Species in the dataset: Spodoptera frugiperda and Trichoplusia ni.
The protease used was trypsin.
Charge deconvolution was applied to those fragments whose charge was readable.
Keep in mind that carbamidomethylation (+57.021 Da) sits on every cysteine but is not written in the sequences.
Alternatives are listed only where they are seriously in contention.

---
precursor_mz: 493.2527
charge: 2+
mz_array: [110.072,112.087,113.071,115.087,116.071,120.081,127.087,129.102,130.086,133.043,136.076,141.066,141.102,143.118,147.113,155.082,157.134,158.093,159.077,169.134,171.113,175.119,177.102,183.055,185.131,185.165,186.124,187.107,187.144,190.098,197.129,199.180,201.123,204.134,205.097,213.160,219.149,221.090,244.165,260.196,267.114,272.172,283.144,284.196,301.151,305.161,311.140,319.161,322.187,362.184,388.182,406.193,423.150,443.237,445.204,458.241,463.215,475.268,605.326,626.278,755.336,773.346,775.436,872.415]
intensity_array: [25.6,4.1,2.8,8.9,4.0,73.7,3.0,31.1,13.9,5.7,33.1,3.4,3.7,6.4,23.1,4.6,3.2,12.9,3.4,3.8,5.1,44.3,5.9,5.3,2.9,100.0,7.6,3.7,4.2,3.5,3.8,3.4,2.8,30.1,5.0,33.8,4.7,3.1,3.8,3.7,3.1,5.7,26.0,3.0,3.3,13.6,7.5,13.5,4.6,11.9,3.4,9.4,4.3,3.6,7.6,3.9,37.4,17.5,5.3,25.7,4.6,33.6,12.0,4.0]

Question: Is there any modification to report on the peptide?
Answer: No modifications to list.

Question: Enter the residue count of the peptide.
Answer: The peptide has 9 residues.

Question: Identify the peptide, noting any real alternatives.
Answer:
- LVFYGSDGK, 0.99

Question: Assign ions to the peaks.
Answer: 185.17 [a2]; 120.08 [immonium F]; 463.22 [y5]; 213.16 [b2]; 773.35 [y7]; 136.08 [immonium Y]; 129.10 [y1-H2O]; 204.13 [y2]; 283.14 [int. FY-CO]; 626.28 [y6]; 147.11 [y1]; 130.09 [y1-NH3]; 319.16 [y3]; 406.19 [y4]; 445.20 [y5-H2O]; 186.12 [y2-H2O]; 311.14 [int. FY]; 755.34 [y7-H2O]; 423.15 [int. YGSD]; 872.42 [y8]; 187.11 [y2-NH3]; 388.18 [y4-H2O]; 301.15 [y3-H2O]; 221.09 [int. YG]

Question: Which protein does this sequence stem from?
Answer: non-specific serine/threonine protein kinase (LOC118272859, A0A9R0EV62, Spodoptera frugiperda), residues 2011 to 2019 (other genes whose proteins hold it: 2).